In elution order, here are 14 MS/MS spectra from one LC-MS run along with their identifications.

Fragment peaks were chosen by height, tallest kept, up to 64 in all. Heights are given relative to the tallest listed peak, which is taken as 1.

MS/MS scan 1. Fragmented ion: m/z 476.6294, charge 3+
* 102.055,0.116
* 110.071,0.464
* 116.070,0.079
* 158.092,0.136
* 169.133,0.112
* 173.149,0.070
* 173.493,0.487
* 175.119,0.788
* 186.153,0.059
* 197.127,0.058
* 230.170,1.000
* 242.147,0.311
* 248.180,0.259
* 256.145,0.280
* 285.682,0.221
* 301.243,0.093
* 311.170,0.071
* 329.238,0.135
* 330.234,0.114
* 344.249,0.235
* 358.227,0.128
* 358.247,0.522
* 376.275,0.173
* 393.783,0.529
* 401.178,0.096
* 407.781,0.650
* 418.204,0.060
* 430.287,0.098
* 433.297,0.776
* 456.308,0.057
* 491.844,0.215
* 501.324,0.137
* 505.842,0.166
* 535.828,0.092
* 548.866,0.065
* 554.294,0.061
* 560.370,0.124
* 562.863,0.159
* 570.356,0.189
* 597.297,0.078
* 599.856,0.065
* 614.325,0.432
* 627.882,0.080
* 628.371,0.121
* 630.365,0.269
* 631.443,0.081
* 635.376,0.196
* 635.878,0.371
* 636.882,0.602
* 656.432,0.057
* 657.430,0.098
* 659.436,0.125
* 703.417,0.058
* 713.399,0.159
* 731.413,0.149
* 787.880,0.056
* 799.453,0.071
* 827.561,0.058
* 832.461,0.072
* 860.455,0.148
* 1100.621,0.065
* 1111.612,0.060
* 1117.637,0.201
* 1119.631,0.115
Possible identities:
1) (+229.16)-QK(+229.16)VPVNER - confident
Assignments: immonium E 102.055, y_1-NH3 158.092, y_1 175.119, intact tag 230.170, int PVN 311.170, a_1 330.234, b_1 358.227, b_2^2 358.247, y_3-NH3 401.178, b_3^2 407.781, y_3 418.204, b_4^2 456.308, b_5^2 505.842, y_7^2 535.828, b_6^2 562.863, y_5-NH3 597.297, y_5 614.325, y_6 713.399

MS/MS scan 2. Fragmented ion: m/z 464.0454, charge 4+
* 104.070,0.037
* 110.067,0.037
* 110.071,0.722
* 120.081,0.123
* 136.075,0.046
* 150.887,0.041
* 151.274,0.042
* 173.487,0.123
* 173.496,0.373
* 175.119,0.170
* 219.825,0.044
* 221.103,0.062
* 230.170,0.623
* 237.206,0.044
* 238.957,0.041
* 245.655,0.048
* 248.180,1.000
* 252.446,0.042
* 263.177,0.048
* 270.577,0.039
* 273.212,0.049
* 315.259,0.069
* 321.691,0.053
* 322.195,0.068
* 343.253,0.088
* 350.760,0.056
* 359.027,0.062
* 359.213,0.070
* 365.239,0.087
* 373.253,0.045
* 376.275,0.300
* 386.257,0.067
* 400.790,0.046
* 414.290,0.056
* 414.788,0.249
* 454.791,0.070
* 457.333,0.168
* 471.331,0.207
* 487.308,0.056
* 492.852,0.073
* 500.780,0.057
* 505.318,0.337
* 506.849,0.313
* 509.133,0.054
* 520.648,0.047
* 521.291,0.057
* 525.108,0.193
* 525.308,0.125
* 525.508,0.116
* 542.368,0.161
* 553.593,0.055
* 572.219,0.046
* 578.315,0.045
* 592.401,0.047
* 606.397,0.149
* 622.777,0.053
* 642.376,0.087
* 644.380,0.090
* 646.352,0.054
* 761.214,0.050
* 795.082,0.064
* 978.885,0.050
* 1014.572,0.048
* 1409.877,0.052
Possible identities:
1) (+229.16)-LK(+229.16)QLAAQHEK(+229.16) - confident
Assignments: immonium H 110.071, intact tag 230.170, a_1 315.259, y_3^2 321.691, b_1 343.253, b_2^2 350.760, y_1 376.275, b_3^2 414.788, b_4^2 471.331, y_2-H2O 487.308, y_2 505.318, b_5^2 506.849, b_6^2 542.368, b_7^2 606.397, y_3 642.376

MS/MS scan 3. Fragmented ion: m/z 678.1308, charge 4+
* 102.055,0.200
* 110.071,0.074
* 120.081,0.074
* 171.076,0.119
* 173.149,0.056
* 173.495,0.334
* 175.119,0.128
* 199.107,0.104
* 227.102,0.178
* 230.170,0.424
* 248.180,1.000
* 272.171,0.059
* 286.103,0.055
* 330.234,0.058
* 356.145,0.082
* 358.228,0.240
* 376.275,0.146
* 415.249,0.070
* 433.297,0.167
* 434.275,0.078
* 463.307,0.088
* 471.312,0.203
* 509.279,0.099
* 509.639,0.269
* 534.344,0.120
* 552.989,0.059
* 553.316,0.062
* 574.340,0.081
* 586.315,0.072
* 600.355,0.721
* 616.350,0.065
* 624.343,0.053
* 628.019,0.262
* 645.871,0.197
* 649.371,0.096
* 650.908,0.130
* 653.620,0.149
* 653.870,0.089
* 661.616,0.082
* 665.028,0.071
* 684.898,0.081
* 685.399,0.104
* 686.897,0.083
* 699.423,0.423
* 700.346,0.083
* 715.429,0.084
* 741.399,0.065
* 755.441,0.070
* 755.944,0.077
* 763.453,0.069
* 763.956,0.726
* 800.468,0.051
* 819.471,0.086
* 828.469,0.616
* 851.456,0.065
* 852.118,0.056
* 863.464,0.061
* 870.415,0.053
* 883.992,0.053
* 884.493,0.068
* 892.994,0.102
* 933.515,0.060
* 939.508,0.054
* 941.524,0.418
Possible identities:
1) (+229.16)-QLEVEPEEPEGEK(+229.16)QK(+229.16)PR - confident
Assignments: immonium E 102.055, y_1 175.119, int EP-CO 199.107, int EP 227.102, intact tag 230.170, y_2 272.171, a_1 330.234, int EPE 356.145, b_1 358.228, y_7^3 434.275, b_2 471.312, y_9^3 509.639, b_3 600.355, y_12^3 628.019, y_7^2 650.908, b_4 699.423, y_8^2 715.429, y_9-NH3^2 755.441, y_9-NH3^2 M+1 755.944, y_9^2 763.956, a_5 800.468, y_10-H2O^2 819.471, b_5 828.469, y_11-H2O^2 883.992, y_11-H2O^2 M+1 884.493, y_11^2 892.994, y_12^2 941.524

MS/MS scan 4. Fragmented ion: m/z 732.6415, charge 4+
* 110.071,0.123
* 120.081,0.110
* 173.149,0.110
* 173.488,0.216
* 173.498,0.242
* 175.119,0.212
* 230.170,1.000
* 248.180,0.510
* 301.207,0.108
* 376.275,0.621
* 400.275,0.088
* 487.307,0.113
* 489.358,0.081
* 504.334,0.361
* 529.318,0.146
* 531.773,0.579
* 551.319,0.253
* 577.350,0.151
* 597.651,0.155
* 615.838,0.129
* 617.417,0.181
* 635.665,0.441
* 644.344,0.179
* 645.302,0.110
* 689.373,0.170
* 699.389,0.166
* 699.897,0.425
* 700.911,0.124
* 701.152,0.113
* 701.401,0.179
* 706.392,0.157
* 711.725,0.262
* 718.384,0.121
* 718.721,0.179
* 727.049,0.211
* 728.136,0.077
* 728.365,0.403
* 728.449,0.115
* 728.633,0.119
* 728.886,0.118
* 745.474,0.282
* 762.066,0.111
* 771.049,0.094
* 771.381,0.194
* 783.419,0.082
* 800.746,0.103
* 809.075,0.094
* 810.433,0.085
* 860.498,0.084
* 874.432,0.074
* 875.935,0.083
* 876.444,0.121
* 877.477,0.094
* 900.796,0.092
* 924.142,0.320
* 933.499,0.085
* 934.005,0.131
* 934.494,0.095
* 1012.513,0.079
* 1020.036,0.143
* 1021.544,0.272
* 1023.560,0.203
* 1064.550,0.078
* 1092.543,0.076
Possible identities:
1) (+229.16)-AVEDRFDQQK(+229.16)NDYDQLQK(+229.16) - confident
Assignments: immonium F 120.081, intact tag 230.170, b_1 301.207, y_1 376.275, b_2 400.275, y_2-NH3 487.307, y_2 504.334, b_3 529.318, b_7^2 531.773, y_3 617.417, b_12^3 635.665, b_4 644.344, prec-H2O^4 728.136, b_14^3 728.365, y_4-NH3 728.449, y_4 745.474, y_14^3 762.066, b_15^3 771.049, b_15^3 M+1 771.381, b_5-NH3 783.419, y_5 860.498, y_17^3 876.444, y_11^2 933.499, y_11^2 M+1 934.005, y_6 1023.560, y_13^2 1064.550

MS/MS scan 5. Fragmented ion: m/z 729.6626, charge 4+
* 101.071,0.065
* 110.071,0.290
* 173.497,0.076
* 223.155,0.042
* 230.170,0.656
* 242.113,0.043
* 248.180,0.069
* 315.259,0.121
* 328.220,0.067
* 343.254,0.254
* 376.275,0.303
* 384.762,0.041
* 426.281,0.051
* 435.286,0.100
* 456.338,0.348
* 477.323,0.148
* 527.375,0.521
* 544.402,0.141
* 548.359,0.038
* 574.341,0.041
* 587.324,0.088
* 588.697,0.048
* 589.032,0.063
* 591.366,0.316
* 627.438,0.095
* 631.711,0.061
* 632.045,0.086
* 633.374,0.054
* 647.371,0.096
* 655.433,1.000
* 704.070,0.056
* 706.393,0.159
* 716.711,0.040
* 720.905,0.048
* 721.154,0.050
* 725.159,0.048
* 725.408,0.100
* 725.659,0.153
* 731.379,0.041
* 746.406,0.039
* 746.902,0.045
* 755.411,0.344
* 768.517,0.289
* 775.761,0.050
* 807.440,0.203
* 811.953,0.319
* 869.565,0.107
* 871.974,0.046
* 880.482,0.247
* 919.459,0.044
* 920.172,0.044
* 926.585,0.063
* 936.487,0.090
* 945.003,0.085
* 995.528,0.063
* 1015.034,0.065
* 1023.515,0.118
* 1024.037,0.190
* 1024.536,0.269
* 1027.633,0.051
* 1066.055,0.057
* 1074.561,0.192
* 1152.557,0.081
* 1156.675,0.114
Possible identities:
1) (+229.16)-ILAQITGTEHLK(+229.16)ESETDNTK(+229.16) - confident
Assignments: immonium Q 101.071, immonium H 110.071, intact tag 230.170, a_1 315.259, b_1 343.254, y_1 376.275, b_2 456.338, y_2 477.323, b_3 527.375, y_3-NH3 574.341, y_11^3 587.324, b_12^3 588.697, b_12^3 M+1 589.032, y_3 591.366, a_4 627.438, b_13^3 631.711, b_13^3 M+1 632.045, b_10^2 647.371, b_4 655.433, y_4 706.393, y_15^3 716.711, prec-H2O^4 725.159, prec-NH3^4 725.408, prec-NH3^4 M+1 725.659, y_9-H2O^2 746.406, y_9-NH3^2 746.902, y_9^2 755.411, b_5 768.517, b_17^3 775.761, y_5 807.440, y_10^2 811.953, b_6 869.565, y_11-NH3^2 871.974, y_11^2 880.482, y_6-NH3 919.459, b_7 926.585, y_6 936.487, y_12^2 945.003, y_13^2 995.528, y_14-H2O^2 1015.034, y_7 1023.515, y_14^2 1024.037, y_14^2 M+1 1024.536, b_8 1027.633, y_15-NH3^2 1066.055, y_15^2 1074.561, y_8 1152.557, b_9 1156.675

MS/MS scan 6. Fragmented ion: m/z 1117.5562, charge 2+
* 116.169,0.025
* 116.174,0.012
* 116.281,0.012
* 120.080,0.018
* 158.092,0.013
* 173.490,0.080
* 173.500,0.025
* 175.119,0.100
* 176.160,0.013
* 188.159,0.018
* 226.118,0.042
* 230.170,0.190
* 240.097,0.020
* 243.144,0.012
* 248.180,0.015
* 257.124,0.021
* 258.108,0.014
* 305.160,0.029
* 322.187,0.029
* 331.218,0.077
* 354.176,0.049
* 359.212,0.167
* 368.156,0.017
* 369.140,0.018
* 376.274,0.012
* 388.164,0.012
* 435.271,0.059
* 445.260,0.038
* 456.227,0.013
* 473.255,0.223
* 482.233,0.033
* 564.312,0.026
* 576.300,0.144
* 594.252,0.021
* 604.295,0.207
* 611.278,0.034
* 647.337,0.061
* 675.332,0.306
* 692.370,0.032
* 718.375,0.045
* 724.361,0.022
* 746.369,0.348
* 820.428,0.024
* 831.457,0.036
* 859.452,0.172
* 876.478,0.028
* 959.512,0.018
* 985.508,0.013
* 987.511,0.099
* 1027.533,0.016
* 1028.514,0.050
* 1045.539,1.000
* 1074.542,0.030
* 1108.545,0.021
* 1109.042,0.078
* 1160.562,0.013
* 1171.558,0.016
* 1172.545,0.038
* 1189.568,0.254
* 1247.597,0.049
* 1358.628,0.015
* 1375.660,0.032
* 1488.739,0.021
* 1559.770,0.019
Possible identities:
1) (+229.16)-ENMAALQSDPQQQELFR - confident
Assignments: immonium F 120.080, y_1-NH3 158.092, y_1 175.119, int PQ 226.118, intact tag 230.170, int QE-H2O 240.097, int QQ 257.124, int QE 258.108, y_2-NH3 305.160, y_2 322.187, a_1 331.218, int PQQ 354.176, b_1 359.212, int NMAA 388.164, y_3 435.271, a_2 445.260, b_2-NH3 456.227, b_2 473.255, int PQQQ 482.233, y_4 564.312, a_3 576.300, b_3 604.295, int PQQQE 611.278, a_4 647.337, b_4 675.332, y_5 692.370, a_5 718.375, int PQQQEL 724.361, b_5 746.369, y_6 820.428, a_6 831.457, b_6 859.452, a_7 959.512, b_7 987.511, y_8-H2O 1027.533, y_8-NH3 1028.514, y_8 1045.539, b_8 1074.542, prec-H2O^2 1108.545, prec-NH3^2 1109.042, y_9 1160.562, b_9-H2O 1171.558, b_9-NH3 1172.545, b_9 1189.568, y_10 1247.597, y_11-NH3 1358.628, y_11 1375.660, y_12 1488.739, y_13 1559.770

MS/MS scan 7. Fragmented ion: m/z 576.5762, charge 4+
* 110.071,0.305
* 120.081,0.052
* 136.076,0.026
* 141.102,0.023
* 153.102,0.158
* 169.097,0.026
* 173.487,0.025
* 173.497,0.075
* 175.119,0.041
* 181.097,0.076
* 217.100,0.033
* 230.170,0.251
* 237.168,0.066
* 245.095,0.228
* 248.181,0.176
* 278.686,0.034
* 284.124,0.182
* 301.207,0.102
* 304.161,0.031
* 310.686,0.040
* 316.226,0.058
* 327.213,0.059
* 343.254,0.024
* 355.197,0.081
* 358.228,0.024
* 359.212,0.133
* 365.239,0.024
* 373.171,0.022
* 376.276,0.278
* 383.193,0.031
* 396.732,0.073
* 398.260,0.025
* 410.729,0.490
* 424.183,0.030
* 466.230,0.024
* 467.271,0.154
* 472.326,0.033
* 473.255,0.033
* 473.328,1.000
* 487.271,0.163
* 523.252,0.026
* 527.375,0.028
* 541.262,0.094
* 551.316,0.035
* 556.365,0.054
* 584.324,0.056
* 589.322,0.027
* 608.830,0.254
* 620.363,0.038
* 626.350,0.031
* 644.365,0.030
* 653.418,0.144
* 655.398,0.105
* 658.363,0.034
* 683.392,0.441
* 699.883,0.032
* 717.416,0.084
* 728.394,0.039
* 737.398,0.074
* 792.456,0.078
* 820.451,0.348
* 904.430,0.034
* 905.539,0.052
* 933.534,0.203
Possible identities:
1) (+229.16)-AGEPVHIPADVTGLPM(+15.99)PK(+229.16) - confident
Assignments: immonium H 110.071, int PA-CO 141.102, int PA 169.097, int PM(+15.99)-CO 217.100, intact tag 230.170, y_2^2 237.168, int PM(+15.99) 245.095, y_3-CH4SO^2 278.686, int GEP 284.124, b_1 301.207, y_3^2 310.686, y_4-CH4SO^2 327.213, b_2 358.228, y_4^2 359.212, int DVTG 373.171, y_1 376.276, int GEPV 383.193, b_6^2 410.729, b_7^2 467.271, y_2 473.328, b_3 487.271, int PADVTG 541.262, b_9^2 551.316, y_3-CH4SO 556.365, b_4 584.324, b_10^2 608.830, y_3 620.363, y_4-CH4SO 653.418, a_5 655.398, b_11^2 658.363, b_5 683.392, b_12-H2O^2 699.883, y_4 717.416, b_13-H2O^2 728.394, b_13^2 737.398, a_6 792.456, b_6 820.451, a_7 905.539, b_7 933.534

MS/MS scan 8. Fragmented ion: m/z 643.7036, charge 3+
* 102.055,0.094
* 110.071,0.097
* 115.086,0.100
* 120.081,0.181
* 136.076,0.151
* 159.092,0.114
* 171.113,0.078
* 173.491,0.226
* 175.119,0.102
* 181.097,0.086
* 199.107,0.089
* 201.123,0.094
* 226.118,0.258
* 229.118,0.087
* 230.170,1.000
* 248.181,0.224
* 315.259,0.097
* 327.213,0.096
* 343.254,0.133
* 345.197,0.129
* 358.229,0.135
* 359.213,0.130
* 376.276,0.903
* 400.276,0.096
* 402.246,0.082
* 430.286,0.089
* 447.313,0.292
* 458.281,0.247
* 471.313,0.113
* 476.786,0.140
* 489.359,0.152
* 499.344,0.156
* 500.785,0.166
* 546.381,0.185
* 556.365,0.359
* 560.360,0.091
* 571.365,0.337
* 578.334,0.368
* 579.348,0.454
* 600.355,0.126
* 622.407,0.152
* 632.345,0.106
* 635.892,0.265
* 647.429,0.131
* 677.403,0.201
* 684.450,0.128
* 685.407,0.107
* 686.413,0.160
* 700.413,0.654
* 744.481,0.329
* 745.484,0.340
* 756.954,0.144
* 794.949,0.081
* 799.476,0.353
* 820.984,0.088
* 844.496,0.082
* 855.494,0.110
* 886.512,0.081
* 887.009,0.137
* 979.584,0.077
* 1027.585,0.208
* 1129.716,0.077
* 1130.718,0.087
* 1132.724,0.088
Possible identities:
1) (+229.16)-EVLIDIDPQVSDK(+229.16) - confident
Assignments: immonium E 102.055, intact tag 230.170, b_1 359.213, y_1 376.276, a_2 430.286, b_2 458.281, b_3 571.365, y_3 578.334, y_4 677.403, b_4 684.450, b_5 799.476, b_7 1027.585

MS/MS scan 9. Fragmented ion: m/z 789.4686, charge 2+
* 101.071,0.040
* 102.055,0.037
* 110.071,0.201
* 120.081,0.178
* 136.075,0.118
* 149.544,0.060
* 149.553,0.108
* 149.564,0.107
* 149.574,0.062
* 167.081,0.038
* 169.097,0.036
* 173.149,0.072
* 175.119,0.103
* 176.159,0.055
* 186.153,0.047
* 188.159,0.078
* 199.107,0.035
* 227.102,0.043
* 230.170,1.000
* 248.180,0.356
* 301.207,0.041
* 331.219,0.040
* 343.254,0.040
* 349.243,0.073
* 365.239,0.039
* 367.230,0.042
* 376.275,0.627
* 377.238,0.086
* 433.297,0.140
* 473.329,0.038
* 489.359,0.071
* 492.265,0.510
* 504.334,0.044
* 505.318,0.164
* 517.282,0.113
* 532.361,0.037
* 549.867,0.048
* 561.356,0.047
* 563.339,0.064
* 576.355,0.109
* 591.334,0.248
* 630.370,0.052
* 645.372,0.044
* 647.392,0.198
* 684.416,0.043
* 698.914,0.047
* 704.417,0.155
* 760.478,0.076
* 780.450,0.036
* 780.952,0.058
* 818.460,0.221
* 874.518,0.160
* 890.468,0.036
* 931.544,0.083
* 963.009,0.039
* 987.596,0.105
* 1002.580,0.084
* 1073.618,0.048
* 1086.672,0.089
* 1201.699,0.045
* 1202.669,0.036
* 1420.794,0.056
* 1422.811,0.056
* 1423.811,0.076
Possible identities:
1) (+229.16)-FDVINLAAEK(+229.16) - confident
Assignments: immonium E 102.055, immonium F 120.081, intact tag 230.170, a_1 349.243, y_1 376.275, b_1 377.238, b_2 492.265, y_2 505.318, a_3 563.339, y_3 576.355, b_3 591.334, y_4-NH3 630.370, y_4 647.392, b_4 704.417, y_5 760.478, prec-NH3^2 780.952, b_5 818.460, y_6 874.518, b_6 931.544, y_7 987.596, b_7 1002.580, b_8 1073.618, y_8 1086.672, y_9 1201.699, b_9 1202.669

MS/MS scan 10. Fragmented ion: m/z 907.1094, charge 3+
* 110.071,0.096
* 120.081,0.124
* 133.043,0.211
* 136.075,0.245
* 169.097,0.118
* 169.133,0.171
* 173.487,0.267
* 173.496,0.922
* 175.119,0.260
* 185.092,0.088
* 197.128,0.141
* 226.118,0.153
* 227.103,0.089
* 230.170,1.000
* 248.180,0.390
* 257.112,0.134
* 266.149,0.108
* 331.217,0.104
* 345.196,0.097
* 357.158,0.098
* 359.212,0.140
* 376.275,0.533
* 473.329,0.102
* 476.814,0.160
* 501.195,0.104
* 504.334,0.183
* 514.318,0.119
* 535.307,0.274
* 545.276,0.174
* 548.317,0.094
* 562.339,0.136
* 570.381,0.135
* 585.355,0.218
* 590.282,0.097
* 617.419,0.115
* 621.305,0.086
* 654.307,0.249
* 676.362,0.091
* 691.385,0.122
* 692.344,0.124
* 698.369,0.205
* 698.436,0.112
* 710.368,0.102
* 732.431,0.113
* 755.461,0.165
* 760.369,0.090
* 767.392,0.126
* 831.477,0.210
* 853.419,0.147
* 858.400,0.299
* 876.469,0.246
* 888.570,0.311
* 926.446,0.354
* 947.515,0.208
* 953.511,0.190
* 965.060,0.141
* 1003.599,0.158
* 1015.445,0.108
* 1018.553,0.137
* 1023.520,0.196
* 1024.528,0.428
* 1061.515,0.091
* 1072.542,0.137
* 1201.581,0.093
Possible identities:
1) (+229.16)-FASYC(+57.02)LTEPGSGSDAASLLTSAER - fairly confident
Assignments: immonium F 120.081, immonium C(cam) 133.043, immonium Y 136.075, y_1 175.119, intact tag 230.170, int PGSGSD 501.195, b_3 535.307, y_6 676.362, b_4 698.369, b_5 858.400, y_8 876.469, y_9 947.515, y_10 1018.553, b_7 1072.542, b_8 1201.581

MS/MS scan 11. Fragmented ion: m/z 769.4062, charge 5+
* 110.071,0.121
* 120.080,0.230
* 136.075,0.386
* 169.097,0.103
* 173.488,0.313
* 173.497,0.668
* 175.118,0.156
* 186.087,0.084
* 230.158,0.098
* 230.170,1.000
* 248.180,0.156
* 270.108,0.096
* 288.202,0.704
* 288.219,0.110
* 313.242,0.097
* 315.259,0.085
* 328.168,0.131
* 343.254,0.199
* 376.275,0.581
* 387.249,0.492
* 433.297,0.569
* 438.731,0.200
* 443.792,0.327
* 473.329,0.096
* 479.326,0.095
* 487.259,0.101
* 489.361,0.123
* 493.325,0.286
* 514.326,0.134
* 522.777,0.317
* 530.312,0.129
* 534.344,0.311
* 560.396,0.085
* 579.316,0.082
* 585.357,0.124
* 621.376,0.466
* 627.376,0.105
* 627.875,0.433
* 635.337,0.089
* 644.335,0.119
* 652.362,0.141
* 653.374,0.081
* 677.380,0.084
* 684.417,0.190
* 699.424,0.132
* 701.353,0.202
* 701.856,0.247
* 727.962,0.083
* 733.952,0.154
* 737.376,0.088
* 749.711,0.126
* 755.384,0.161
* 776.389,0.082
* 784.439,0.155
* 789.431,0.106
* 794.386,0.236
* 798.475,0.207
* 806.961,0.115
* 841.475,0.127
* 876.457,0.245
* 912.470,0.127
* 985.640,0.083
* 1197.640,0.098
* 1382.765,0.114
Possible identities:
1) (+229.16)-FGAFHSPALEDADFDGK(+229.16)PMVLVAGQYSTGK(+229.16) - fairly confident
Assignments: immonium H 110.071, immonium F 120.080, immonium Y 136.075, intact tag 230.170, int PMV 328.168, y_1 376.275, y_2 433.297, b_6^2 438.731, b_7^2 487.259, b_8^2 522.777, int DGK(+229.16) 530.312, y_3 534.344, b_9^2 579.316, y_4 621.376, b_4 652.362, int FDGK(+229.16) 677.380, b_11^2 701.353, b_11^2 M+1 701.856, b_17^3 755.384, y_5 784.439, b_5 789.431, b_13^2 794.386, b_6 876.457

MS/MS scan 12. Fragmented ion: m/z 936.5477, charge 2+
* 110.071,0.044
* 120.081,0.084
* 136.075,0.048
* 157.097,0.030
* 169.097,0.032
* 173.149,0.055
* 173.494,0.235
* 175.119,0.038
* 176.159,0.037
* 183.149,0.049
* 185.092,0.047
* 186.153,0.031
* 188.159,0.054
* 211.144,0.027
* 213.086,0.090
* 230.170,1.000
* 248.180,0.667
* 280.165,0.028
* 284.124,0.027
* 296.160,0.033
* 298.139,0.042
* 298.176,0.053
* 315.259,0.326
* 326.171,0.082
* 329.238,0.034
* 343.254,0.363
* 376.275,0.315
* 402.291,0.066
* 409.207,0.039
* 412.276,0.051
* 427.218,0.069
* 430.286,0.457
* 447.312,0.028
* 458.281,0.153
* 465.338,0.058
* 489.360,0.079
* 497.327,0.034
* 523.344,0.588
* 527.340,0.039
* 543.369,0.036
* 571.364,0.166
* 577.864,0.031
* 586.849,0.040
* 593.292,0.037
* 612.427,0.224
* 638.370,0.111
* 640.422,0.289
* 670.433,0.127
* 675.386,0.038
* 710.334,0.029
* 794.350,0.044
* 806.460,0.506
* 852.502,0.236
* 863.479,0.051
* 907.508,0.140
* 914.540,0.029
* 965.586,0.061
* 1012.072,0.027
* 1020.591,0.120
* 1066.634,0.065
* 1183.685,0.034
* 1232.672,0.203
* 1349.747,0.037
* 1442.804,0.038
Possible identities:
1) (+229.16)-ISPLPDITPADFK(+229.16) - confident
Assignments: immonium F 120.081, int SP-CO 157.097, int PA 169.097, int PL-CO 183.149, int SP 185.092, int PL 211.144, int PD 213.086, intact tag 230.170, int SPL-H2O 280.165, int PAD 284.124, int SPL 298.176, a_1 315.259, int LPD 326.171, b_1 343.254, y_1 376.275, a_2 402.291, b_2-H2O 412.276, int PDIT 427.218, b_2 430.286, y_2 523.344, b_3 527.340, a_4 612.427, y_3 638.370, b_4 640.422, y_5 806.460, b_6 852.502, y_6 907.508, b_7 965.586, y_7 1020.591, b_8 1066.634, y_9 1232.672, b_11 1349.747, y_11 1442.804

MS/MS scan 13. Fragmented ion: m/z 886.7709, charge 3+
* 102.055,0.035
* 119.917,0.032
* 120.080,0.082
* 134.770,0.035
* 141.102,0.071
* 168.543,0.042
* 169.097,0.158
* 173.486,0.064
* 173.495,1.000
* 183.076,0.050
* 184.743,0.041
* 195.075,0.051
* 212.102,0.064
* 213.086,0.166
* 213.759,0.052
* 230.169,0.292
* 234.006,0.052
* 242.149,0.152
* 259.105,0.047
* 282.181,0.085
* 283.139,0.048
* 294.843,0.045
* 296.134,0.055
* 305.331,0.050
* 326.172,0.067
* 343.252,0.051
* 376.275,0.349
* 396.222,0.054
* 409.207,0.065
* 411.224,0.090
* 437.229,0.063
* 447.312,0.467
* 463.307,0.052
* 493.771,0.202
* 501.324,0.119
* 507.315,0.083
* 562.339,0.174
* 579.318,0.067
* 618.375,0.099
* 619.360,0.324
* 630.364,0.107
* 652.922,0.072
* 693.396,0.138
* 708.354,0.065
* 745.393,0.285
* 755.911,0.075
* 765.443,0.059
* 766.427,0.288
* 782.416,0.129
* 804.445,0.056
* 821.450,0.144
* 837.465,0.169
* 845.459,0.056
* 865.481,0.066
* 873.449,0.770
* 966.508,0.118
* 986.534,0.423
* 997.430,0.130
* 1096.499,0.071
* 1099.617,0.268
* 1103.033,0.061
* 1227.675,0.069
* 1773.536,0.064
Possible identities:
1) (+229.16)-AMFEC(+57.02)EVSEPDITVQWMK(+229.16) - fairly confident
Assignments: immonium E 102.055, immonium F 120.080, intact tag 230.169, y_1 376.275, y_4^2 411.224, y_2 507.315, b_3 579.318, y_3 693.396, b_4 708.354, y_4 821.450, b_6 997.430, b_7 1096.499

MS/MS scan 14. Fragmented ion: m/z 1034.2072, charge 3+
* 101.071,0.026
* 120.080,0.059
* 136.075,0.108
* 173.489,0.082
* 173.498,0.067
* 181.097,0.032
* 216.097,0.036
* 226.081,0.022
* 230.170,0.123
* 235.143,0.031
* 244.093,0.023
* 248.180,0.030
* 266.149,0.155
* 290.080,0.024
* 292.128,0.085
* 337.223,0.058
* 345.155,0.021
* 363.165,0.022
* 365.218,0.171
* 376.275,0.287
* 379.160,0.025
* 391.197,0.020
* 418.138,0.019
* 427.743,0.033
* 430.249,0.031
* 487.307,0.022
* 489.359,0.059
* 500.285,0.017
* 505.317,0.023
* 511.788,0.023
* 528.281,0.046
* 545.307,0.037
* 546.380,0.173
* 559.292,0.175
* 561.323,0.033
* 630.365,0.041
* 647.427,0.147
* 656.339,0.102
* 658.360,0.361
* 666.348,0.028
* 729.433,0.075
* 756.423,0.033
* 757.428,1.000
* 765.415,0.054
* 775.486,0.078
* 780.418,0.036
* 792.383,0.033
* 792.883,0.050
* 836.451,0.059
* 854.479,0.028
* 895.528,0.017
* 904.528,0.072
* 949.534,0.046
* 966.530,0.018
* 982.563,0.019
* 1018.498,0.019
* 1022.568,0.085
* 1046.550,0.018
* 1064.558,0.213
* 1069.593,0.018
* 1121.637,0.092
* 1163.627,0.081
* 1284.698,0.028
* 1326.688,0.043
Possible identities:
1) (+229.16)-AEEVVPPAVYQFSQYVC(+57.02)EQTGLK(+229.16) - confident
Assignments: immonium Q 101.071, immonium F 120.080, immonium Y 136.075, int SQ 216.097, intact tag 230.170, int PPA 266.149, int C(+57.02)E 290.080, int YQ 292.128, int QFS-H2O 345.155, int QFS 363.165, int VPPA 365.218, y_1 376.275, int SQY 379.160, int VYQ 391.197, int C(+57.02)EQ 418.138, b_2 430.249, y_2 489.359, int PPAVY 528.281, y_3 546.380, b_3 559.292, a_4 630.365, y_4 647.427, int PPAVYQ 656.339, b_4 658.360, a_5 729.433, b_5 757.428, y_5 775.486, b_6 854.479, y_6 904.528, b_8 1022.568, y_7-H2O 1046.550, y_7 1064.558, b_9 1121.637, y_8 1163.627, b_10 1284.698, y_9 1326.688

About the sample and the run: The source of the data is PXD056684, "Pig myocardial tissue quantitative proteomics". Material from Sus scrofa domesticus was analysed. The digestion used trypsin. Instrument = Orbitrap Fusion; fragmentation = HCD.